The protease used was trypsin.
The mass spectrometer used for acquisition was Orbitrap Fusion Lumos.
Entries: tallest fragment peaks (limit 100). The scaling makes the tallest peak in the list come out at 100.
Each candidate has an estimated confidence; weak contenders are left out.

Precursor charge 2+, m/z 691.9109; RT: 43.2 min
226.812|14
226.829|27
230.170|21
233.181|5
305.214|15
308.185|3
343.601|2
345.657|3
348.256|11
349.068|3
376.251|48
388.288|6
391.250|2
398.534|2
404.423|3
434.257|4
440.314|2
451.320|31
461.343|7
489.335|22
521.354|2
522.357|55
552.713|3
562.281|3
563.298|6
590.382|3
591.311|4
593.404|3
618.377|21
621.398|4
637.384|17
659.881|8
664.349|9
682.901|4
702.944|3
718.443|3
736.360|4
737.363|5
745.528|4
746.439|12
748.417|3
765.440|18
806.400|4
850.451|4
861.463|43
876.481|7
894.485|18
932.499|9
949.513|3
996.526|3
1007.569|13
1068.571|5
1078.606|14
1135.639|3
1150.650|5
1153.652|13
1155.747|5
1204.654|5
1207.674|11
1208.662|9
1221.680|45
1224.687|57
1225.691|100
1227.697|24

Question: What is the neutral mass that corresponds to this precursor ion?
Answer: A neutral mass of 1381.807 Da follows from (m/z − 1.00728) × 2.

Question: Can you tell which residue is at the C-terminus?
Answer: Lysine, K.

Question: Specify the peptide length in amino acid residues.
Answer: Number of residues: 7.

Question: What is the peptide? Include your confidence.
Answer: [TMTpro]-AIEQDAK[TMTpro], 99%

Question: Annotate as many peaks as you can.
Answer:
305.214 → cleaved tag
348.256 → a1
376.251 → b1
451.320 → y1
461.343 → a2
489.335 → b2
522.357 → y2
590.382 → a3
618.377 → b3
637.384 → y3
682.901 → prec-18^2
718.443 → a4
746.439 → b4
748.417 → y4-17
765.440 → y4
861.463 → b5
876.481 → y5-18
894.485 → y5
932.499 → b6
1007.569 → y6

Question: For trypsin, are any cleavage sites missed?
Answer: None were missed.

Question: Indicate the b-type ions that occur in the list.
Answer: b1, b2, b3, b4, b5 and b6.

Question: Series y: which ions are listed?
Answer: y1, y2, y3, y4, y5 and y6.